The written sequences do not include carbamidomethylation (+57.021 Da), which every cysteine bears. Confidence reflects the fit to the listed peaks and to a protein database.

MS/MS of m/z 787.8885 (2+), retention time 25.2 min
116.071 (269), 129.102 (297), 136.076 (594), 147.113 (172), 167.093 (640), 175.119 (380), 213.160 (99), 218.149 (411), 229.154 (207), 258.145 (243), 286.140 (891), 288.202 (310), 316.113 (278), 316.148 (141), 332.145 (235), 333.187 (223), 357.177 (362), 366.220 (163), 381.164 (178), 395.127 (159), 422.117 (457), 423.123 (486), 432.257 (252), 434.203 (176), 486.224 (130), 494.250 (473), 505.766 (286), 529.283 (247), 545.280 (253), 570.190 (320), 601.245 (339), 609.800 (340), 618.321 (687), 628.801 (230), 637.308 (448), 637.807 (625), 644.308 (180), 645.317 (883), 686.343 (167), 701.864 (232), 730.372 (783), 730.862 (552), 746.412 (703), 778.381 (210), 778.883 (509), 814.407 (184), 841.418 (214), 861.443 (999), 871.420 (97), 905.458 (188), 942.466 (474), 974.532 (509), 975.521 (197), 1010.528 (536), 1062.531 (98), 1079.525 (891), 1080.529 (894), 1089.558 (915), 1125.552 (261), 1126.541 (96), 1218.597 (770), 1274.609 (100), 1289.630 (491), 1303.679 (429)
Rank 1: DGLAEDIDKGEVSAR
Confidence in the match: near certain
Competing matches: none in contention
Chemical formula: C64H107N19O27
Matched intensity: 46%
Taxon: Homo sapiens
Order taken from the database: G10-E11, S13-A14
Labelled peaks:
116.071 269 n/a
129.102 297 n/a
136.076 594 n/a
147.113 172 n/a
167.093 640 n/a
175.119 380 y1
213.160 99 n/a
218.149 411 n/a
229.154 207 n/a
258.145 243 a3
286.140 891 b3
288.202 310 n/a
316.113 278 int(AED)
316.148 141 int(EVS)
332.145 235 n/a
333.187 223 y3
357.177 362 b4
366.220 163 n/a
381.164 178 n/a
395.127 159 n/a
422.117 457 n/a
423.123 486 n/a
432.257 252 y4
434.203 176 n/a
486.224 130 b5
494.250 473 n/a
505.766 286 n/a
529.283 247 n/a
545.280 253 y10²⁺
570.190 320 n/a
601.245 339 b6
609.800 340 y11²⁺
618.321 687 y6
628.801 230 n/a
637.308 448 n/a
637.807 625 n/a
644.308 180 n/a
645.317 883 y12²⁺
686.343 167 n/a
701.864 232 y13²⁺
730.372 783 y14²⁺
730.862 552 n/a
746.412 703 y7
778.381 210 n/a
778.883 509 prec-H2O²⁺
814.407 184 n/a
841.418 214 n/a
861.443 999 y8
871.420 97 n/a
905.458 188 n/a
942.466 474 n/a
974.532 509 y9
975.521 197 n/a
1010.528 536 n/a
1062.531 98 n/a
1079.525 891 n/a
1080.529 894 n/a
1089.558 915 y10
1125.552 261 n/a
1126.541 96 n/a
1218.597 770 y11
1274.609 100 n/a
1289.630 491 y12
1303.679 429 n/a

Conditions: The sample under study is from Homo sapiens. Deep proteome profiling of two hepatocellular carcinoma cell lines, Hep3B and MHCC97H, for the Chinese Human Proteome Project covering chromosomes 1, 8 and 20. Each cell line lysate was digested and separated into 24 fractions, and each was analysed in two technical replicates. Conditions of this sample: run type: fraction series; strain: Hep3B; material: cells; health: hepatocellular carcinoma; method: Q Exactive, data-dependent LC-MS/MS; fraction: fraction 15. Fragmentation type: HCD.